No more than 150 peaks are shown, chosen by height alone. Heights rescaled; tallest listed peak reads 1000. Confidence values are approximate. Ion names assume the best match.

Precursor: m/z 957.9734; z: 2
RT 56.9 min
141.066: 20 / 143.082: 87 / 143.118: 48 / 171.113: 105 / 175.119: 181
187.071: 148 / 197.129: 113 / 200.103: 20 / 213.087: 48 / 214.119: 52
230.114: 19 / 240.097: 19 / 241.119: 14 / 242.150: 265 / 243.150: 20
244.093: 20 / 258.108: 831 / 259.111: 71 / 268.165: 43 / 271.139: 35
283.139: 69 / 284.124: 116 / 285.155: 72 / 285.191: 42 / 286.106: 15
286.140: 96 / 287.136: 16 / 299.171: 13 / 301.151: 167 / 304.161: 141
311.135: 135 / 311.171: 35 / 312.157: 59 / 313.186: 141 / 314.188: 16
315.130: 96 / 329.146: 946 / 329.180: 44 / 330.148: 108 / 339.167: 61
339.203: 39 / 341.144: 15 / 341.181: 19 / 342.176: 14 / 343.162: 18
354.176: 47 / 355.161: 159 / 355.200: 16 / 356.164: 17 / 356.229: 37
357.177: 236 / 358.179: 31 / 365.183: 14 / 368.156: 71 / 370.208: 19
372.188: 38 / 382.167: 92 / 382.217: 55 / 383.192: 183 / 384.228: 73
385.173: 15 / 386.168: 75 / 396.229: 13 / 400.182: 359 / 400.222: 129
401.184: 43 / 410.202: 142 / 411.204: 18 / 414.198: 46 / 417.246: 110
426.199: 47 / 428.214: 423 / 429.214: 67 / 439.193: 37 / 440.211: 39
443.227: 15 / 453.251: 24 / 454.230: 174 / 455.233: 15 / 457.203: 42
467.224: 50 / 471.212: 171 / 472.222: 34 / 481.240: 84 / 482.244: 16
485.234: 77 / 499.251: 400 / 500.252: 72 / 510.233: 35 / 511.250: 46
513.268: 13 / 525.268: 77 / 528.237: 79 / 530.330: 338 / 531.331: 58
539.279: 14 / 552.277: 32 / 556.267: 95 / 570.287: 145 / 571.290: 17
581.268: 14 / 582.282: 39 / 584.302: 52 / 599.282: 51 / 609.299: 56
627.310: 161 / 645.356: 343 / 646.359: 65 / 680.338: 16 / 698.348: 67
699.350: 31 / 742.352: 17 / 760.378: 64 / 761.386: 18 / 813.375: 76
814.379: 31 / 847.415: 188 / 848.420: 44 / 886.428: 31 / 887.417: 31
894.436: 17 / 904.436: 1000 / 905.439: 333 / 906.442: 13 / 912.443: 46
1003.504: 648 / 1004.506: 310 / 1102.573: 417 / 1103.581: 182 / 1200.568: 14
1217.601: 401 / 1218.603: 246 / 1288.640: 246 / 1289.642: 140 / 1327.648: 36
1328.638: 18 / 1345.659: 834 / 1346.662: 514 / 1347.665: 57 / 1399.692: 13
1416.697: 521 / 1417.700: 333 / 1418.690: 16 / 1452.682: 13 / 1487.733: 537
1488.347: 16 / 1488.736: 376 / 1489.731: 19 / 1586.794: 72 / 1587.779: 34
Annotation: 175.119 y1+, 304.161 y2+, 417.246 y3+, 530.330 y4+, 645.356 y5+, 760.378 y6+, 847.415 y7+, 904.436 y8+, 1003.504 y9+, 1102.573 y10+, 1217.601 y11+, 609.299 y11++, 1288.640 y12+, 1345.659 y13+, 1416.697 y14+, 1487.733 y15+, 1586.794 y16+, 187.071 b2+, 258.108 b3+, 329.146 b4+, 428.214 b5+, 499.251 b6+, 570.287 b7+, 627.310 b8+, 698.348 b9+, 813.375 b10+, 912.443 b11+, 287.136 y2-NH3+, 400.222 y3-NH3+, 886.428 y8-H2O+, 887.417 y8-NH3+, 1200.568 y11-NH3+, 1327.648 y13-H2O+, 240.097 b3-H2O+, 311.135 b4-H2O+, 410.202 b5-H2O+, 481.240 b6-H2O+, 552.277 b7-H2O+, 680.338 b9-H2O+, 894.436 b11-H2O+, 230.114 a3+, 301.151 a4+, 143.082 int(AA), 143.118 int(AV-CO), 171.113 int(AV), 200.103 int(AAG), 242.150 int(AAV), 244.093 int(GAD), 271.139 int(AAGA), 286.140 int(ADV), 299.171 int(VAAG), 313.186 int(AAVA), 315.130 int(AGAD), 343.162 int(GADV), 357.177 int(DAAV), 243.150 int(AAV) iso1, 259.111 b3+ iso1, 314.188 int(AAVA) iso1, 330.148 b4+ iso1, 358.179 int(DAAV) iso1, 411.204 b5-H2O+ iso1, 429.214 b5+ iso1, 482.244 b6-H2O+ iso1, 500.252 b6+ iso1, 531.331 y4+ iso1, 571.290 b7+ iso1, 646.359 y5+ iso1, 699.350 b9+ iso1, 761.386 y6+ iso1, 814.379 b10+ iso1, 848.420 y7+ iso1, 905.439 y8+ iso1, 906.442 y8+ iso2, 1004.506 y9+ iso1, 1103.581 y10+ iso1, 1218.603 y11+ iso1, 1289.642 y12+ iso1, 1328.638 y13-H2O+ iso1, 1346.662 y13+ iso1, 1347.665 y13+ iso2, 1417.700 y14+ iso1, 1418.690 y14+ iso2, 1488.736 y15+ iso1, 1489.731 y15+ iso2, 1587.779 y16+ iso1
Best hit: ADAAVAAGADVVGSDDLIER
ID confidence: 99%
PTMs: none
Chemical formula: C79H131N23O32
Error: -0.4 ppm
Bond coverage: 18 of 19
Neutral mass: 1913.932 Da
Order not fixed by the main ion series: A1-D2

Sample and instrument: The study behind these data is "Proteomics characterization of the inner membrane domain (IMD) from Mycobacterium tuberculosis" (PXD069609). Sample source (organism): Mycobacterium tuberculosis TBR27. Membrane domains of Mycobacterium tuberculosis were separated by sucrose density gradient into the inner membrane domain (IMD) and the conventional plasma membrane-cell wall fraction (PM-CW). Proteomes were compared in biological triplicates. A separate IP experiment used PyrD-HA to purify IMD vesicles, with wild-type as negative control. Sample conditions: material: inner membrane domain fraction; medium: Middlebrook 7H9 with OADC. The sample was digested using trypsin. Instrument | Q Exactive.